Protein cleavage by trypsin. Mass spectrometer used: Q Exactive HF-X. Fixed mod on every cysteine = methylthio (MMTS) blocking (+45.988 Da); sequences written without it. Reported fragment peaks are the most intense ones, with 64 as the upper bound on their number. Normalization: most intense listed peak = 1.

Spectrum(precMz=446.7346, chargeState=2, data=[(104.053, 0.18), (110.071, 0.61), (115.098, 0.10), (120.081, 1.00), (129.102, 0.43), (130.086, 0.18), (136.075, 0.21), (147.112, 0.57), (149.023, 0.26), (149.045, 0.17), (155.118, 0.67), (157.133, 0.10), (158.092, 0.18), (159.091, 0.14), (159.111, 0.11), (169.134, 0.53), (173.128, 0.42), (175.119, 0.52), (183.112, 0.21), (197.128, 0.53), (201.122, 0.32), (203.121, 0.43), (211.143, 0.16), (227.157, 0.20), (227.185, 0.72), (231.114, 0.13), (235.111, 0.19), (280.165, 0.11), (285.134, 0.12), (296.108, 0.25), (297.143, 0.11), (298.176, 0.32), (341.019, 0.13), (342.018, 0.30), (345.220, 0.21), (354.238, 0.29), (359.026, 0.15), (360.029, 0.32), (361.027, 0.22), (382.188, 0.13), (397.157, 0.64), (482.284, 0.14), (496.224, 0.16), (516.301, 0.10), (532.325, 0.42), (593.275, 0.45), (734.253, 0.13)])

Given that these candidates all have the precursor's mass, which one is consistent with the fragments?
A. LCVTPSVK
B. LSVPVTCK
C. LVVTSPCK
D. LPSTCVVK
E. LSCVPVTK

The answer is B.

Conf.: very strong, 99%
Peak annotations: 147.112 = y1+, 296.108 = y2+, 397.157 = y3+, 496.224 = y4+, 593.275 = y5+, 297.143 = y5++, 201.122 = b2+, 129.102 = y1-H2O+, 130.086 = y1-NH3+, 183.112 = b2-H2O+, 173.128 = a2+, 280.165 = int. PVT-H2O, 298.176 = int. PVT